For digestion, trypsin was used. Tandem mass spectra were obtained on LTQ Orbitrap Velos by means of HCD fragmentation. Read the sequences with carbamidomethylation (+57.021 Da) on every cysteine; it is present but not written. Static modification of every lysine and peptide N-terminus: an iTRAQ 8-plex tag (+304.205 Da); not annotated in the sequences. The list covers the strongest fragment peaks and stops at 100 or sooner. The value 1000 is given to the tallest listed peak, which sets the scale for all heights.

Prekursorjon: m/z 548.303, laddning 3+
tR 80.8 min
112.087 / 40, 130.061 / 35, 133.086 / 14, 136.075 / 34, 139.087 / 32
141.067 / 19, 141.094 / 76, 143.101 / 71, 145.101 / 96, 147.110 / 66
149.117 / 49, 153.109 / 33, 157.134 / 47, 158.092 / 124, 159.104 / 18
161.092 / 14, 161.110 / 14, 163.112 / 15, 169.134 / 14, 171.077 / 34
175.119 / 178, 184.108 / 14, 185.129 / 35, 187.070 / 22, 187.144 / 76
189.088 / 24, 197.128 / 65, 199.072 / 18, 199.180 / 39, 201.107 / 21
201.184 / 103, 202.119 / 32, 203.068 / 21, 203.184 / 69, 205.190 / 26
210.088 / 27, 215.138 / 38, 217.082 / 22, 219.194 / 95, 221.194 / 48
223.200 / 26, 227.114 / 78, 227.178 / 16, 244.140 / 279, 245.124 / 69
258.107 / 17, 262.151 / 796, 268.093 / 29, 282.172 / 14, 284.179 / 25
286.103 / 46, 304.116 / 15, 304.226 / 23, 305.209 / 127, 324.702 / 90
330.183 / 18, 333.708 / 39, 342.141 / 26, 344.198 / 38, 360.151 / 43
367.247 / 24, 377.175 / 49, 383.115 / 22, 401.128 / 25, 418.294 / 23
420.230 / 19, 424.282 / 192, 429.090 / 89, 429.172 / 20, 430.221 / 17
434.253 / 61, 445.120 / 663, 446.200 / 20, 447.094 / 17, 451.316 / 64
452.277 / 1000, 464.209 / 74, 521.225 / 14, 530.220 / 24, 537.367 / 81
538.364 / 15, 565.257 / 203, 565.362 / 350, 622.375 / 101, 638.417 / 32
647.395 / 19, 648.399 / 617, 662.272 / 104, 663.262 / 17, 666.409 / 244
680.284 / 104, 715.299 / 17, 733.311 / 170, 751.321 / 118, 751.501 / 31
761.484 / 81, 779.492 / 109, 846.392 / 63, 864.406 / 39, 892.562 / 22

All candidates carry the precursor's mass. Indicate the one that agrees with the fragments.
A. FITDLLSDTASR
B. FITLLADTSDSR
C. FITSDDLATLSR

The answer is B.

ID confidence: 99%
Peak assignments:
| m/z | ion |
|---|---|
| 112.09 | imm. R-NH3 |
| 157.13 | int. LA-CO |
| 158.09 | y1-NH3 |
| 175.12 | y1 |
| 185.13 | int. LA |
| 187.07 | int. AD |
| 187.14 | int. IT-CO |
| 189.09 | y3++ |
| 197.13 | int. IT-H2O |
| 199.07 | int. DT-H2O |
| 199.18 | int. LL-CO |
| 203.07 | int. SD |
| 215.14 | int. IT |
| 217.08 | int. DT |
| 227.18 | int. LL |
| 244.14 | y2-H2O |
| 245.12 | y2-NH3 |
| 262.15 | y2 |
| 286.10 | int. DTS-H2O |
| 304.12 | int. DTS |
| 305.21 | cleaved tag |
| 360.15 | y3-NH3 |
| 377.18 | y3 |
| 424.28 | a1 |
| 446.20 | y4-H2O |
| 452.28 | b1 |
| 464.21 | y4 |
| 537.37 | a2 |
| 538.36 | a2 isotope |
| 565.26 | y5 |
| 565.36 | b2 |
| 638.42 | a3 |
| 648.40 | b3-H2O |
| 662.27 | y6-H2O |
| 663.26 | y6-NH3 |
| 666.41 | b3 |
| 680.28 | y6 |
| 733.31 | y7-H2O |
| 751.32 | y7 |
| 751.50 | a4 |
| 761.48 | b4-H2O |
| 779.49 | b4 |
| 846.39 | y8-H2O |
| 864.41 | y8 |
| 892.56 | b5 |